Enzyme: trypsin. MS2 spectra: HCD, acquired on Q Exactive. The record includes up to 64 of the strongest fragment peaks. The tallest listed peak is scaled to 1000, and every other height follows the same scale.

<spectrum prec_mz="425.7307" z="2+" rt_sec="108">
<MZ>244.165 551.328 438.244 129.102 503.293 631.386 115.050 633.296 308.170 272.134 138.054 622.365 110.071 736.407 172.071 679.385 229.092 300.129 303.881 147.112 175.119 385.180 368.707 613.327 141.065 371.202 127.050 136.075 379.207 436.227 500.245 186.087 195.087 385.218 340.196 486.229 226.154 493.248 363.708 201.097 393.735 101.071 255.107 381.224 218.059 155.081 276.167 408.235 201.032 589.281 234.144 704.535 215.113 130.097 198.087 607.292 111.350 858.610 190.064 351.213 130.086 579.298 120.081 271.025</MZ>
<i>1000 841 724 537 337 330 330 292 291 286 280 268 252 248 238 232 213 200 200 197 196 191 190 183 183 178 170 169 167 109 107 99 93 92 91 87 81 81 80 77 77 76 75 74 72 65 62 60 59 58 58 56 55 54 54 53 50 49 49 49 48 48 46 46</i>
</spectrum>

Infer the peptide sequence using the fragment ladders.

Taking the precursor at m/z 425.7307 with its charge of 2+, we get a neutral mass of 849.447 Da.

y ladder as read from the C-terminus, with water plus a proton (19.018) as the base:
y1 147.112: +128.094 = K
y2 244.165: +97.053 = P
y3 381.224: +137.059 = H
y4 438.244: +57.020 = G
y5 551.328: +113.084 = L/I
y6 622.365: +71.037 = A
y7 679.385: +57.020 = G
y8 736.407: +57.022 = G
Mass difference, last y ion to MH+: 114.05 = possibly N, or G + G

b ions in order from the N-terminus, measured from a proton (1.007):
b ion 115.050: +114.043 = possibly N, or G + G
b ion 172.071: +57.021 = G
b ion 229.092: +57.021 = G
b ion 300.129: +71.037 = A
b ion 607.292: +307.163 = a gap (residues unknown)
From the final b ion to the whole peptide (MH+ minus water): 225.15 = a mass that would fit K + P

Result: <114.043>GGALGHPK, incomplete where a mass is shown. Any L could be I.

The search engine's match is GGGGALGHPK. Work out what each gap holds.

114.043 = GG (calculated 114.043)
Whole peptide: calculated 849.446 Da, measured 849.447.

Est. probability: 0.99
Ion assignments: 244.17 -> y2, 551.33 -> y5, 438.24 -> y4, 129.10 -> y1-H2O, 115.05 -> b2, 308.17 -> internal LGH, 272.13 -> a5, 622.37 -> y6, 110.07 -> Imm-H, 736.41 -> y8, 172.07 -> b3, 679.39 -> y7, 229.09 -> b4, 300.13 -> b5, 147.11 -> y1, 368.71 -> y8^2, 379.21 -> internal ALGH, 186.09 -> internal GGA, 195.09 -> internal GH, 340.20 -> y7^2, 226.15 -> y2-H2O, 201.10 -> a4, 381.22 -> y3, 276.17 -> y5^2, 589.28 -> b8-H2O, 607.29 -> b8, 130.09 -> y1-NH3, 579.30 -> a8